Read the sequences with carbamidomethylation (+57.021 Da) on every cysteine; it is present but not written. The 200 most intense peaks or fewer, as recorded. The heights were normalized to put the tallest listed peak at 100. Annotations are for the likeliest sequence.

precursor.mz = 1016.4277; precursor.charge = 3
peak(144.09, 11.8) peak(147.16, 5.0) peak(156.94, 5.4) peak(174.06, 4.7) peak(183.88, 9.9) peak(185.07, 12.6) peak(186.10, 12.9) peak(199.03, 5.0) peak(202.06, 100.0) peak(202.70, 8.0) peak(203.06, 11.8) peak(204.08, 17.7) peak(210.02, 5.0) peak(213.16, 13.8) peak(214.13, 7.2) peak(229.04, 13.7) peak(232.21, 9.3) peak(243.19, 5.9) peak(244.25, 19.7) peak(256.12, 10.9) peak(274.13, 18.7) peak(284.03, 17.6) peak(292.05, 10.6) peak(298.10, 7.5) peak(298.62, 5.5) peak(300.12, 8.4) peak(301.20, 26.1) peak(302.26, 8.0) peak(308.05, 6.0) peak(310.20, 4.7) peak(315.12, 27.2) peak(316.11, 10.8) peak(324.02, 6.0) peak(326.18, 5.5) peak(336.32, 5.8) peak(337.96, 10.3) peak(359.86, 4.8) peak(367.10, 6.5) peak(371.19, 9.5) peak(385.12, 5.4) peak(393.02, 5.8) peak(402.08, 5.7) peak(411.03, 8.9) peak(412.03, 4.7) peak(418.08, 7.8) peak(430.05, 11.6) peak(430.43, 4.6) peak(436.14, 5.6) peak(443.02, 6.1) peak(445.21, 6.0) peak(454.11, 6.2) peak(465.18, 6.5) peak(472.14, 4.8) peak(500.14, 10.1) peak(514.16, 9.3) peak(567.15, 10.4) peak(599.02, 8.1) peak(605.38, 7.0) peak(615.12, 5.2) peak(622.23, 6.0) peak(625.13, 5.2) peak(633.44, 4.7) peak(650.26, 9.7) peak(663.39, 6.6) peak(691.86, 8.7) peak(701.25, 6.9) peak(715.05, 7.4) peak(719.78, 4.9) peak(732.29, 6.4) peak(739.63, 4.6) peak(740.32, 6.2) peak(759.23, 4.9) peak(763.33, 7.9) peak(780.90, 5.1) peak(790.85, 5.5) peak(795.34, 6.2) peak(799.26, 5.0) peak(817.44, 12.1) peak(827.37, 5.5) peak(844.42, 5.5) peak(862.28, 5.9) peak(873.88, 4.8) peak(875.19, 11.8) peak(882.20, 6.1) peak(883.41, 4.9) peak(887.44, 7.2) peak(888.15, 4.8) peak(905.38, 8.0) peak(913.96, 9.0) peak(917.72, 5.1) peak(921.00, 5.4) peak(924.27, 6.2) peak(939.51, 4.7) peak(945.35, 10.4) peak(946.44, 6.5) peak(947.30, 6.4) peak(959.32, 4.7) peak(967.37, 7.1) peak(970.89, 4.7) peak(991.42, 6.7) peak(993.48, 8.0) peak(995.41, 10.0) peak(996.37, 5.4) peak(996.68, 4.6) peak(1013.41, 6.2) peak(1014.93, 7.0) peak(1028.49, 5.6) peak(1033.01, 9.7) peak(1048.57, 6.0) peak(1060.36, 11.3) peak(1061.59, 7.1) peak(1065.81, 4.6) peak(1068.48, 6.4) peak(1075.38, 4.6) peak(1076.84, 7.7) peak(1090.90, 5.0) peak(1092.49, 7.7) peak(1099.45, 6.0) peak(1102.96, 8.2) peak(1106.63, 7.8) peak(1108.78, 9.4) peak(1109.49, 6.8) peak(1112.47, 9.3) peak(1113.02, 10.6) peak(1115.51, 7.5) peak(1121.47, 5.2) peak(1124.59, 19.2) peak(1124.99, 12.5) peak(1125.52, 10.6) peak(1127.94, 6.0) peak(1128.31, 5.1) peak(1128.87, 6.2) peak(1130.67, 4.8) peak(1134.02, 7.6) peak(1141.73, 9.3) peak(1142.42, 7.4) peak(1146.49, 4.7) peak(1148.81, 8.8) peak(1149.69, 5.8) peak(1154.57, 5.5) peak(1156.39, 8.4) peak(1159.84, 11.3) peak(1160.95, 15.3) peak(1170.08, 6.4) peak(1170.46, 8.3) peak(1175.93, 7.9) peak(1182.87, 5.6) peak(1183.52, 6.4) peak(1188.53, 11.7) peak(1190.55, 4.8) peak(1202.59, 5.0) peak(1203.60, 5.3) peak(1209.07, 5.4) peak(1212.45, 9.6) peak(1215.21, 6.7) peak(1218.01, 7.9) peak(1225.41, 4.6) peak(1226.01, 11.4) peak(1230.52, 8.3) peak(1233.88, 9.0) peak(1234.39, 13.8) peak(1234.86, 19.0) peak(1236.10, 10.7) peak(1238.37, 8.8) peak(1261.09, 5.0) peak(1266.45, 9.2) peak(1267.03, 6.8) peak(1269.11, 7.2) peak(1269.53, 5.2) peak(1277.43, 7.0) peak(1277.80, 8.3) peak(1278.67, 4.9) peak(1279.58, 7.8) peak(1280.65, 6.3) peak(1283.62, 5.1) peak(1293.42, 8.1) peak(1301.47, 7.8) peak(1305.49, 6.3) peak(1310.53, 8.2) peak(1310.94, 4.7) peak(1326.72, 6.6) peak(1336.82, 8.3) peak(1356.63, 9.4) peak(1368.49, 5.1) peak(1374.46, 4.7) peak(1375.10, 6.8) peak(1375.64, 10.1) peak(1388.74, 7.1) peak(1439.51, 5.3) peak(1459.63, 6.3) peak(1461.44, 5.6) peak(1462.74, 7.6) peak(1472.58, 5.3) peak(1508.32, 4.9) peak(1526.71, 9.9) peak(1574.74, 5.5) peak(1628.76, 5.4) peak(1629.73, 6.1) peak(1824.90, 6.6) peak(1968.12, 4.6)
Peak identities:
* 147.16 = y(1)
* 174.06 = a(2)
* 185.07 = b(2)-NH3
* 202.06 = b(2)
* 244.25 = y(2)
* 284.03 = b(3)-NH3 or y(5)++
* 301.20 = b(3)
* 315.12 = y(3)
* 430.05 = y(4) or b(4)
* 500.14 = b(5)-NH3
* 567.15 = y(5)
* 887.44 = y(15)++
* 945.35 = y(16)++
* 995.41 = b(18)++
* 1102.96 = b(20)++
* 1124.59 = y(19)++
* 1170.46 = y(10)-H2O
* 1188.53 = y(10)
* 1266.45 = y(22)++
Candidate: SNVESPDATEEDFTSHIESEEM(ox)HDAPK, 98%
Modified residues: oxidation on M22
Elemental formula: C125H187N33O54S
Monoisotopic mass: 3046.2622 Da
Mass error: -0.3 ppm
Share of listed intensity explained: 20%
Cleavages seen: 13 of 26
Neutral mass: 3046.261 Da
Order taken from the database: S1-N2, E4-S5, P6-A8, T9-E11, F13-I17, S19-E20, E21-M22, H23-D24

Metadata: Cleaved with trypsin. Fragmentation: HCD. Expect fragment mass errors of up to 0.5 m/z.